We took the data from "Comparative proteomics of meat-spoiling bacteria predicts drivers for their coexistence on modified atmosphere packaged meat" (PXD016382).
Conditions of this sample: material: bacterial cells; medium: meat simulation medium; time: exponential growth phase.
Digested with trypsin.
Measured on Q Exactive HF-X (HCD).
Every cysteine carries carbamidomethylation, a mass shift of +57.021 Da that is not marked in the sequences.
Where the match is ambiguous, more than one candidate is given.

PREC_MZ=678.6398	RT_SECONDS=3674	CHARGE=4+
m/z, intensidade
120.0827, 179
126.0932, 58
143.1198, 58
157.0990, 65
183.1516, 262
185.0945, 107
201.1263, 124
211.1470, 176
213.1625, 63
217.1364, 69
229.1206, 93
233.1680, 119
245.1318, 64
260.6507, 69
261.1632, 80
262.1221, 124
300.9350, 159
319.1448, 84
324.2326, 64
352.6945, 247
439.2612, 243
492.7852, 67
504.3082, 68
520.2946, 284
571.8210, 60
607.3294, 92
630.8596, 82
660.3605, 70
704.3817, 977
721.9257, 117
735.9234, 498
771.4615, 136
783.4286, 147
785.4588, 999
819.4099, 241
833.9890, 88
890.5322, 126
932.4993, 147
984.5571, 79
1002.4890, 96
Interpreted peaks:
- b14++, 785.4588
- y6+, 704.3817
- b13++, 735.9234
- y4+, 520.2946
- int PL-CO, 183.1516
- y6++, 352.6945
- int EPLV, 439.2612
- y7+, 819.4099
- Imm-F, 120.0827
- int PL, 211.1470
- y8+, 932.4993
- b16++, 890.5322
- int LD-CO, 201.1263
- int NF, 262.1221
- int PS, 185.0945
- int LD, 229.1206
- y5+, 607.3294
- b15++, 833.9890
- b11++, 630.8596
- int FP-CO, 217.1364
- y4++, 260.6507
- int PS-CO, 157.0990
- int PIL, 324.2326
- int FP, 245.1318
- int LV, 213.1625
- y10++, 571.8210
Putative peptide: GPVHLNFPLREPLVPILDPSPFTR
Confidence: high, 90%
PTMs: none
Calculated monoisotopic mass: 2710.4959 Da
Precursor error: +12.6 ppm
Explained intensity: 81%
Bonds covered: 9 of 23
Observed mass: 2710.530 Da
Order taken from the database: G1-E11, P12-L13, P21-R24